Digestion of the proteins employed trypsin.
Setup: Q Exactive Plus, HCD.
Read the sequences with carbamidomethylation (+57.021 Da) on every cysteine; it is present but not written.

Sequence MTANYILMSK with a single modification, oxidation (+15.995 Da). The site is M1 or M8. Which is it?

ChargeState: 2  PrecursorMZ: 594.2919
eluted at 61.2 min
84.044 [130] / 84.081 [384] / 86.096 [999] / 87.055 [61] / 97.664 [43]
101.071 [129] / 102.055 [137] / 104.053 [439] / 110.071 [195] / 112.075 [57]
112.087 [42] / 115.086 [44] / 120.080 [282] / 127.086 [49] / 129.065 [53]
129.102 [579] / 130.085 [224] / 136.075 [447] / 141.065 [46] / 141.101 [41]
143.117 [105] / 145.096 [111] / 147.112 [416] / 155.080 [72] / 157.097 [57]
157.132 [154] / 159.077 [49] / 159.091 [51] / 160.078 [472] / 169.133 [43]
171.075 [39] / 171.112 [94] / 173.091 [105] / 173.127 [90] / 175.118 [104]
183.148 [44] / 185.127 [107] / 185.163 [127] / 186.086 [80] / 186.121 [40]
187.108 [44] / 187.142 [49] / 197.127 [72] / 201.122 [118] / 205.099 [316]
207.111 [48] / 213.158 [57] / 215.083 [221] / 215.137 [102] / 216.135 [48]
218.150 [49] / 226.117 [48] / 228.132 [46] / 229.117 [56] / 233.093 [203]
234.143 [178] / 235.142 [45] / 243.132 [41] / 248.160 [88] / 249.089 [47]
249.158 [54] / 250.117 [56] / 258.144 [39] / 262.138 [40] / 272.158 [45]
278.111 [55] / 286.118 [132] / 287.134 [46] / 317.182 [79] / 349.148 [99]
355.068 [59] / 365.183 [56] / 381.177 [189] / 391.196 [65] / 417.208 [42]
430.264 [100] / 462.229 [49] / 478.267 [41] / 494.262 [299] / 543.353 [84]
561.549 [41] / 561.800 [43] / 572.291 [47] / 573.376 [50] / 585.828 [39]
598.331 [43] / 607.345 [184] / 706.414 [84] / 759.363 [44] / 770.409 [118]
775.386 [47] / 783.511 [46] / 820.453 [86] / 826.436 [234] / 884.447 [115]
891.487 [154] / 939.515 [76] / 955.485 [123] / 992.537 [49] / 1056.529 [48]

Result: site M8, MTANYILM[+15.9949]SK. b2 at 233.093, y3 at 381.177 and y4 at 494.262 can be explained by M8 but not by M1.

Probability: 99%
Annotation:
  84.081 K-NH3 immonium
  86.096 L/I immonium
  87.055 N immonium
  104.053 M immonium
  129.102 y1-H2O
  130.085 y1-NH3
  136.075 Y immonium
  147.112 y1
  205.099 a2
  215.083 b2-H2O
  216.135 y2-H2O
  233.093 b2
  234.143 y2
  286.118 b3-H2O
  287.134 TAN internal
  317.182 y3-CH4SO
  349.148 ANY internal
  381.177 y3
  391.196 NYI internal
  430.264 y4-CH4SO
  462.229 ANYI internal
  494.262 y4
  607.345 y5
  770.409 y6
  820.453 y7-CH4SO
  884.447 y7
  891.487 y8-CH4SO
  955.485 y8
  992.537 y9-CH4SO
  1056.529 y9